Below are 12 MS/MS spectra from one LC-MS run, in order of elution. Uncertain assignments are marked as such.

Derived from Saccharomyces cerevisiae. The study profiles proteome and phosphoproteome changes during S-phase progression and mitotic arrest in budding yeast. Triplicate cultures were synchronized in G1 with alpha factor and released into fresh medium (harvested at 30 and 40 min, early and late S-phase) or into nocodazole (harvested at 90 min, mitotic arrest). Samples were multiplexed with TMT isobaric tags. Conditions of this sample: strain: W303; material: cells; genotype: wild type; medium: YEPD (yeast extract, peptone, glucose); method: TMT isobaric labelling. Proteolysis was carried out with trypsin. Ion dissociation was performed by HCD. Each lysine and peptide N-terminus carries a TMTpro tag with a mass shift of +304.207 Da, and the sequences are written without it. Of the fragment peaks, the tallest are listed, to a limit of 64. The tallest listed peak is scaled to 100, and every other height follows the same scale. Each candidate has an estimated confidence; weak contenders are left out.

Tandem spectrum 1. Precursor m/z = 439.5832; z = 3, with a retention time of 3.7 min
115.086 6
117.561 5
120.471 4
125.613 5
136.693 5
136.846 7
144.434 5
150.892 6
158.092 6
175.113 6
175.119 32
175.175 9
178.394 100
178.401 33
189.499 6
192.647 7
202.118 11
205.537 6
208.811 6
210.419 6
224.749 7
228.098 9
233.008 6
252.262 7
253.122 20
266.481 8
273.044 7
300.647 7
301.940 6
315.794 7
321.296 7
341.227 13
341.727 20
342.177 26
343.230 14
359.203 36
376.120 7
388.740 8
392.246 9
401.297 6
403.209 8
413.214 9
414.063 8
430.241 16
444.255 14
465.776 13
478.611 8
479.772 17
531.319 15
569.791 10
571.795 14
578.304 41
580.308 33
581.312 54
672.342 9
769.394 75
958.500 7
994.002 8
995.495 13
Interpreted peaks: {"y1-17": 158.09, "y1": 175.12, "y3-17": 342.18, "y3": 359.20, "b1": 392.25, "y4-17": 413.21, "y4": 430.24, "b5(2+)": 444.26, "b6(2+)": 479.77, "b2-17": 531.32, "y6": 672.34, "y7": 769.39}
ID: SRPNQAPSR
Confidence: 0.90
Alternative assignments: none close
Source protein: DNA mismatch repair protein MSH6 (MSH6, Q03834)

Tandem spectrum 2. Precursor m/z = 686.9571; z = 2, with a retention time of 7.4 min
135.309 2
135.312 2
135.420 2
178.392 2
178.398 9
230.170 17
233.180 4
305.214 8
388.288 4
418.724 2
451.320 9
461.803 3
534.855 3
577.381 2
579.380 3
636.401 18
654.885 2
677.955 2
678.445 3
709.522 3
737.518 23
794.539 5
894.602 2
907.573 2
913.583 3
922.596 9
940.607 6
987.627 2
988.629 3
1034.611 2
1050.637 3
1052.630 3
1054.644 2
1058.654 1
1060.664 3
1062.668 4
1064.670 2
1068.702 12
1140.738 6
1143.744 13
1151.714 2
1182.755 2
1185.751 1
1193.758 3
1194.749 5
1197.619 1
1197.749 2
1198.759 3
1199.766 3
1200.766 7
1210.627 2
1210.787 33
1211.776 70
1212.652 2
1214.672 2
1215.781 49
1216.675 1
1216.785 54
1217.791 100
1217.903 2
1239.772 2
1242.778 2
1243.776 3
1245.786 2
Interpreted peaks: none made
ID: no peptide assigned

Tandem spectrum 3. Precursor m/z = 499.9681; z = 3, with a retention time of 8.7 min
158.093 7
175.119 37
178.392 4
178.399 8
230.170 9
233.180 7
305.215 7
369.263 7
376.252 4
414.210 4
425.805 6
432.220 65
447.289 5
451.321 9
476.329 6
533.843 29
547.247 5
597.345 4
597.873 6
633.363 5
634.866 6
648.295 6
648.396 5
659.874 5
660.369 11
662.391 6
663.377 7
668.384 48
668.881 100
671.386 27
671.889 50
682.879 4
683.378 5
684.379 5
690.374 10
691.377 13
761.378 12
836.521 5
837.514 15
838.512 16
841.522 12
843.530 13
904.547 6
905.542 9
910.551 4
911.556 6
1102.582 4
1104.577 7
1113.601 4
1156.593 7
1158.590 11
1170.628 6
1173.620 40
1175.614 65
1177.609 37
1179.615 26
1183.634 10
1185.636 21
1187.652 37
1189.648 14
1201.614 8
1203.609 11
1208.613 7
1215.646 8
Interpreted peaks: {"y1-17": 158.09, "y1": 175.12, "intact tag": 305.22, "b1(2+)": 369.26, "y3-18": 414.21, "b2(2+)": 425.81, "y3": 432.22, "b3(2+)": 476.33, "b4(2+)": 533.84, "y4": 547.25, "b5(2+)": 597.87, "y5": 648.30, "b6(2+)": 662.39, "y6": 761.38}
ID: KLTDQER
Confidence: 0.95
Alternative assignments: none close
Source protein: Cyclin-dependent kinases regulatory subunit (CKS1, P20486)

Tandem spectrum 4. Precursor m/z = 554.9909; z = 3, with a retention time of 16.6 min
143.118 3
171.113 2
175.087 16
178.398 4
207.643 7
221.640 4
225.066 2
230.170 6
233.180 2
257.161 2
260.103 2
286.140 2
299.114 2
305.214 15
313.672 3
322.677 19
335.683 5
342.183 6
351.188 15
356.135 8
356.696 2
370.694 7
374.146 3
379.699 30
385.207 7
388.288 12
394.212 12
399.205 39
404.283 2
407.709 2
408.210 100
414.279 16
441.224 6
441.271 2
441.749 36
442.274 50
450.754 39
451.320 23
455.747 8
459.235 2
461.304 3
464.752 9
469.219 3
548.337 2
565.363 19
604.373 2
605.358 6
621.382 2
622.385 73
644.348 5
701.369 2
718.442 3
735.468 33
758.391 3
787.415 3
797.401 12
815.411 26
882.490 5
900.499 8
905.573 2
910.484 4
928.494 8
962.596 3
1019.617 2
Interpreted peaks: none made
ID: not identified

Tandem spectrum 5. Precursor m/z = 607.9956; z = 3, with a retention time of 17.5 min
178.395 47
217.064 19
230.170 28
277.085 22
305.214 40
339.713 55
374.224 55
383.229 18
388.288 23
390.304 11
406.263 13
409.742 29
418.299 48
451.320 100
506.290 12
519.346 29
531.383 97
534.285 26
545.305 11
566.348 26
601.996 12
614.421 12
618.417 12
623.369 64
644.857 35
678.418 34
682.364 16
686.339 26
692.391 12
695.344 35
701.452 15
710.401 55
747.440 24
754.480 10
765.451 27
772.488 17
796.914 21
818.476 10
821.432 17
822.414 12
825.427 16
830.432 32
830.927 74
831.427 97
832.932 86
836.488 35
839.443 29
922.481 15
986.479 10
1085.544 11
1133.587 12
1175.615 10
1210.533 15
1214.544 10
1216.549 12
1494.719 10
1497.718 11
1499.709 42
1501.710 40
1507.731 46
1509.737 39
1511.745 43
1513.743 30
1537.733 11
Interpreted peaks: {"intact tag": 305.21, "a1": 390.30, "b1": 418.30, "y1": 451.32, "b2": 531.38, "y2": 566.35, "b3-64": 614.42, "y3": 623.37, "b3": 678.42, "y4-18": 692.39, "b4-64": 701.45, "y4": 710.40, "b4-18": 747.44, "b4": 765.45, "b5-64": 772.49, "b5-18": 818.48, "y5-18": 821.43, "y5-17": 822.41, "b5": 836.49, "y5": 839.44, "y6-64": 922.48, "y6": 986.48}
ID: LIM(ox)SAM(ox)ESGDK
Confidence: 0.90
Alternative assignments: none close
Source protein: Protein STB3 (STB3, Q12427)

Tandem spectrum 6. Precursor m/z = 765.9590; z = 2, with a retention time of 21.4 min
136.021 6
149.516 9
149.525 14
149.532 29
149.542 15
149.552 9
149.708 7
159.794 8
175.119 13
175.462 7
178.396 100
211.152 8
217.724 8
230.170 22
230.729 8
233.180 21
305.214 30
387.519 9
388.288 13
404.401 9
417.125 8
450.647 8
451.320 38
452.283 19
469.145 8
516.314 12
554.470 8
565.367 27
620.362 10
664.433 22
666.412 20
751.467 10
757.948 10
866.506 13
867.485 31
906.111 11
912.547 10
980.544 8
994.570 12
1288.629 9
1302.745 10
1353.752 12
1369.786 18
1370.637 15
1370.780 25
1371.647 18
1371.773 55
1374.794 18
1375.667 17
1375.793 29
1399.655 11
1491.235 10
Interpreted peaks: {"intact tag": 305.21, "y1": 451.32, "b1": 452.28, "b2": 565.37, "b3": 664.43, "y3": 666.41, "b4": 751.47, "y5": 867.49}
ID: FIVSNQSK
Confidence: 0.80
Alternative assignments: none close

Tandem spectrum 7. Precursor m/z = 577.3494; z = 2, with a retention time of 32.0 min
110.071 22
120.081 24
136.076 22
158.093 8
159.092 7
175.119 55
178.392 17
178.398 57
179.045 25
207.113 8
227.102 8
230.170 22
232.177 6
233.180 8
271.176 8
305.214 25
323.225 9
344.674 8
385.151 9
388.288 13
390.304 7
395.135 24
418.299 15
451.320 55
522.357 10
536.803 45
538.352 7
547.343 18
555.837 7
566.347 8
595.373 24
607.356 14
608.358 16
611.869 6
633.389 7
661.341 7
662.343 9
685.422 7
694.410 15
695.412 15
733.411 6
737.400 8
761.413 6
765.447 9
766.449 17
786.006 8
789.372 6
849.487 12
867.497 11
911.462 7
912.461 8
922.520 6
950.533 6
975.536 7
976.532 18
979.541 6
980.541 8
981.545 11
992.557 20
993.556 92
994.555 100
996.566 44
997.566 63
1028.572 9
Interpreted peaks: {"F immonium": 120.08, "y1-17": 158.09, "y1": 175.12, "y2-17": 271.18, "intact tag": 305.21, "a1": 390.30, "b1": 418.30, "b2": 547.34, "y5": 607.36, "b3": 694.41, "b4": 765.45}
ID: LEFATIR
Confidence: 0.50
Alternative assignments: none close

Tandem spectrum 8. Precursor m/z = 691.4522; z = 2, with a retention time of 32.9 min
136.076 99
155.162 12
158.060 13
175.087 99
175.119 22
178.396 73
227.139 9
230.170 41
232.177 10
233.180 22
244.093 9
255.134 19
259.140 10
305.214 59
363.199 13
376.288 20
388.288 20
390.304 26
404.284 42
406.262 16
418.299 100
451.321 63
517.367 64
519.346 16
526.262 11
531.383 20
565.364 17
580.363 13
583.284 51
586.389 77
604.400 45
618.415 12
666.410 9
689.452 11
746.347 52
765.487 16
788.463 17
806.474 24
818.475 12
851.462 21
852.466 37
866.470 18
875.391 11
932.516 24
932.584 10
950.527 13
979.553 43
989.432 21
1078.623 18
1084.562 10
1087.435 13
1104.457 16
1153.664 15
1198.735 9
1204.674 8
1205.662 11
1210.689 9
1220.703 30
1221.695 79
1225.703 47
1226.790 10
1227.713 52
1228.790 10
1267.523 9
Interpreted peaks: {"intact tag": 305.21, "b1": 406.26, "y1": 451.32, "b2": 519.35, "y2": 580.36, "b3": 618.42, "b4": 689.45}
ID: TLVALEK
Confidence: 0.85
Alternative assignments: none close
Source protein: DNA-directed RNA polymerase III subunit RPC5 (RPC37, P36121)

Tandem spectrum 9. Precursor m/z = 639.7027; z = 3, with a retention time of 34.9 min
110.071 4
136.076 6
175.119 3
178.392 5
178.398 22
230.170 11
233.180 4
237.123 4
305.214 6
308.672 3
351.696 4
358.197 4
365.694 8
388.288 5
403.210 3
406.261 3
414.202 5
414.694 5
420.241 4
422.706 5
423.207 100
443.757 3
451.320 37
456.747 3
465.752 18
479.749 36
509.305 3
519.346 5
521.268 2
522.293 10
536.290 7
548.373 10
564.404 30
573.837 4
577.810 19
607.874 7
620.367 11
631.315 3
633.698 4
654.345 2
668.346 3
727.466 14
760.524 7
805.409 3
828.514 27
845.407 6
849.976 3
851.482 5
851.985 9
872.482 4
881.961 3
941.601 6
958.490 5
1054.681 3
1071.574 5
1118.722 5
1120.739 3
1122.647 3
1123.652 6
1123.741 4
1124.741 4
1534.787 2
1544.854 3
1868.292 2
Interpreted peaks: none made
ID: no peptide assigned

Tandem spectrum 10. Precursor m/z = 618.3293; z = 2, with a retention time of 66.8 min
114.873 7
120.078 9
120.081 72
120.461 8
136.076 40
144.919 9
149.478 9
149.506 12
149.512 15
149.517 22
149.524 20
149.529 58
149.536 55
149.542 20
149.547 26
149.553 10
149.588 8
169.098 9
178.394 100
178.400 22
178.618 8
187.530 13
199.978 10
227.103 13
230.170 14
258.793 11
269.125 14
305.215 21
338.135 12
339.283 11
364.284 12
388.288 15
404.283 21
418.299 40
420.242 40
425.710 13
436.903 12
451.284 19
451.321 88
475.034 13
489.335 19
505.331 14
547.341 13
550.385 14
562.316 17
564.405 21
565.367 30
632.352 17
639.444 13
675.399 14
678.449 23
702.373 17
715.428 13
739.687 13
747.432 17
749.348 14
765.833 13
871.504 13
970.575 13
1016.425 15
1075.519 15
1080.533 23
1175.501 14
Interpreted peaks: none made
ID: unidentified

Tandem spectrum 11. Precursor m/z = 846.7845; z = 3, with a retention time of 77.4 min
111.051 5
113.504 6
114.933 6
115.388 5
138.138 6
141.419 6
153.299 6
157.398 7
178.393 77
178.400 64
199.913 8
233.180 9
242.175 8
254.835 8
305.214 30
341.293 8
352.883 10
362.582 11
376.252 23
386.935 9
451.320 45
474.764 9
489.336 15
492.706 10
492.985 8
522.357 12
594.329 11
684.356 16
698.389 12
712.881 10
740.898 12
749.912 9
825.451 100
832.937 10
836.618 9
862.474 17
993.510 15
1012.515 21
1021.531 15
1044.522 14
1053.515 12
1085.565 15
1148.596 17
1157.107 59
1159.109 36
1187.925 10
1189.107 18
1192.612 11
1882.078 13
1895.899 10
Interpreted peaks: none made
ID: unassigned

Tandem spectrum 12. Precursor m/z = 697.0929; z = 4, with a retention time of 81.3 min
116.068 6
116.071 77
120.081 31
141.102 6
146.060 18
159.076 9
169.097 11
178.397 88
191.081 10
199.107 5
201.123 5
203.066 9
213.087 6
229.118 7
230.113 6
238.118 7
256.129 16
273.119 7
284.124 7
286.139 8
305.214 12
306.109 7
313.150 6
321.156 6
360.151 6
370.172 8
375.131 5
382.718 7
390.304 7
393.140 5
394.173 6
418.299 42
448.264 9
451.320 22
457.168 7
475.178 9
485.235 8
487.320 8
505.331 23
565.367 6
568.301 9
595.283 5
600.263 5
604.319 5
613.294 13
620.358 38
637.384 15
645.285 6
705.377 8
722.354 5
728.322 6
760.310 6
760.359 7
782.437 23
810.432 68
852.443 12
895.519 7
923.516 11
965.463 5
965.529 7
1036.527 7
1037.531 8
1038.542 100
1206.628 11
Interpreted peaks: none made
ID: not identified